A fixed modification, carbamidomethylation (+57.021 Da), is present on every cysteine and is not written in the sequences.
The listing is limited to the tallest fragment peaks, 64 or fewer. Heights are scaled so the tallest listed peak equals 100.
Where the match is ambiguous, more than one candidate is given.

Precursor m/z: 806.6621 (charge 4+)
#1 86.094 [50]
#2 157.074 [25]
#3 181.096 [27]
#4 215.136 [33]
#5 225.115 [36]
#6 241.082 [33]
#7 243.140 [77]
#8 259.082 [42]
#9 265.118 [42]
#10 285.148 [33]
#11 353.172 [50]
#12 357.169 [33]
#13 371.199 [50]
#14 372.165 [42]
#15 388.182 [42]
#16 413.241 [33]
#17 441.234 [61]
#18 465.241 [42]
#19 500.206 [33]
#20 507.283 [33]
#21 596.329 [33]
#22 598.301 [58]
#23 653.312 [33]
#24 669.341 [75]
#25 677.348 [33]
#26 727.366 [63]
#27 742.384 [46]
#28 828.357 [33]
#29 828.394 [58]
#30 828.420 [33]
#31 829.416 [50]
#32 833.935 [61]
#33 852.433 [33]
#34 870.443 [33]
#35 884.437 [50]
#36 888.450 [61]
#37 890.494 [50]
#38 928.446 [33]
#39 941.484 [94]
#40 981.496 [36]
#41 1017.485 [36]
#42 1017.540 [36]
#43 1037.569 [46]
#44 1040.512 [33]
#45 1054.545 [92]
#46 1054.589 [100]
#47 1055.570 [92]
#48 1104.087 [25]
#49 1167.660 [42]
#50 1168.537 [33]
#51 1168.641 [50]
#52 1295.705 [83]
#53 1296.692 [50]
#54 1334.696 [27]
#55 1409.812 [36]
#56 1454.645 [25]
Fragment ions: 86.094 = imm. L/I, 265.118 = a2+, 388.182 = b3-H2O+, 441.234 = internal-PTIE, 598.301 = y5+, 669.341 = internal-PTIEID, 828.394 = y7+, 833.935 = y14++, 870.443 = b8-H2O+, 888.450 = b8+, 890.494 = y15++, 941.484 = y8+, 1017.485 = b9+, 1054.545 = y9+, 1104.087 = y19++, 1167.660 = y10+, 1295.705 = y11+
Likeliest peptide: EYLGNPTIEIDAQLEELQILLTEATNHR
Estimated confidence: probable
Close rivals: -
Modifications: none
Bond coverage: 10 of 27
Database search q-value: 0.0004
Protein's organism: Homo sapiens
Neutral mass: 3222.619 Da
Stretches of unproven order: E1-I8, I10-Q13, E15-L17, T22-E23, A24-R28

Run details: This sample is of Homo sapiens origin. Digested with trypsin. MS used: TripleTOF 5600.